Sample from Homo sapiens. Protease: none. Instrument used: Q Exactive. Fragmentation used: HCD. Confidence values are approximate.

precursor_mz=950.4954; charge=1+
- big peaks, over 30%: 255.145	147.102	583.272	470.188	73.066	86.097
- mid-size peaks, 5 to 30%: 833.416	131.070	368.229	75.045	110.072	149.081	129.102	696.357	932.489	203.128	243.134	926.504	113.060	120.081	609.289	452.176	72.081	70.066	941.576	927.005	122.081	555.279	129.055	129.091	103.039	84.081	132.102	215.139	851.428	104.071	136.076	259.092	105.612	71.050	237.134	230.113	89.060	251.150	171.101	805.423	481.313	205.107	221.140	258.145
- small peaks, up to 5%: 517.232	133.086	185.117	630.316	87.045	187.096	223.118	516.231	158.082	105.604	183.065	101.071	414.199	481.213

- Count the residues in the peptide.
  Peptide length = 8 residues.

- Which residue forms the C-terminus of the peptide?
  V = valine.

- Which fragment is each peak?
  immonium V at 72.081, immonium L/I at 86.097, immonium Q at 101.071, immonium H at 110.072, internal TQ at 230.113, y2-H2O at 237.134, internal IH at 251.150, y2 at 255.145, y3 at 368.229, b4-H2O at 452.176, b4 at 470.188, y4 at 481.313, a5 at 555.279, b5 at 583.272, b6 at 696.357, a7 at 805.423, b7 at 833.416, precursor-H2O at 932.489

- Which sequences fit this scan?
  #1 [Gln->pyro-Glu]-QETQLIHV, 95%

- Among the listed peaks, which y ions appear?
  y2, y3 and y4.

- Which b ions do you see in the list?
  b4, b5, b6 and b7.

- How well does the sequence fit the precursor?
  The theoretical m/z is 950.4942, which gives an error of +1.3 ppm.

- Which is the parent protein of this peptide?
  Sorting nexin-8 (SNX8, Q9Y5X2), residues 399 to 406.